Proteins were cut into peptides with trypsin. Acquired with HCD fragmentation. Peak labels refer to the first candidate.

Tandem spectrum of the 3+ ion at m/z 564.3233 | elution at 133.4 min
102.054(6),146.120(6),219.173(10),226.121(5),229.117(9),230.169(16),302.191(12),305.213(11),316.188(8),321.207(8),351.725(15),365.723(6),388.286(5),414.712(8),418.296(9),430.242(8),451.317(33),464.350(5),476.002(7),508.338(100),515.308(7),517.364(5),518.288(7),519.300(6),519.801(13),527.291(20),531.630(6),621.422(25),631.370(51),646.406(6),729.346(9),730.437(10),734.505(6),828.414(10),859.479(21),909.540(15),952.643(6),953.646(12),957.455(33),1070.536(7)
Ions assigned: 451.317 y(1); 508.338 y(2); 621.422 y(3); 734.505 y(4); 729.346 b(4); 957.455 b(6); 1070.536 b(7); 631.370 b(4)-H3PO4; 859.479 b(6)-H3PO4; 229.117 int DI; 305.213 whole tag
Possible sequences:
1. [TMTpro]-SGLS[Phospho]DIILGK[TMTpro] - 70%
2. [TMTpro]-S[Phospho]GLSDIILGK[TMTpro] - 25%
Localization is not certain.